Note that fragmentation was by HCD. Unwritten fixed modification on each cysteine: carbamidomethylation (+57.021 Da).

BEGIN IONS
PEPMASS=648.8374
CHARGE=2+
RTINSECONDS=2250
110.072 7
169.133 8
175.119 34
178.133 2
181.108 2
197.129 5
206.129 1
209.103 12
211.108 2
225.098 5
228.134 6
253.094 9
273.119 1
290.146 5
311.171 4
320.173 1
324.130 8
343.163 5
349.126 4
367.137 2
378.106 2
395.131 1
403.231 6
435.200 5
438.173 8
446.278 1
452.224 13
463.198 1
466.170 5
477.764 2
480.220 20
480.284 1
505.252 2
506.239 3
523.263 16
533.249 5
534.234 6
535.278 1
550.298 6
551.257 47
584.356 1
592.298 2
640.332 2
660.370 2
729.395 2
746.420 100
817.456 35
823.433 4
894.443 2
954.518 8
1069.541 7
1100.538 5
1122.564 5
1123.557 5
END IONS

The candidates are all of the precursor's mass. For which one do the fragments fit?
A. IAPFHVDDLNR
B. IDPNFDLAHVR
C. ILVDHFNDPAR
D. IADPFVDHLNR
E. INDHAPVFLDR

Answer: E
In terms of matched b and y ions, the counts are 3 for A, 3 for B, 3 for C, 3 for D and 17 for E.

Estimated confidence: secure, 99%
Identified fragments:
175.119	y1
290.146	y2
403.231	y3
550.298	y4
746.420	y6
817.456	y7
954.518	y8
477.764	y8^2
1069.541	y9
535.278	y9^2
592.298	y10^2
228.134	b2
343.163	b3
480.220	b4
551.257	b5
894.443	b8
1122.564	b10
273.119	y2-NH3
729.395	y6-NH3
211.108	b2-NH3
463.198	b4-NH3
533.249	b5-H2O
534.234	b5-NH3
452.224	a4
523.263	a5
640.332	prec-NH3^2
169.133	int(PV-CO)
181.108	int(HA-CO)
197.129	int(PV)
209.103	int(HA)
225.098	int(DH-CO)
253.094	int(DH)
324.130	int(DHA)
367.137	int(NDH)
438.173	int(NDHA)
110.072	imm H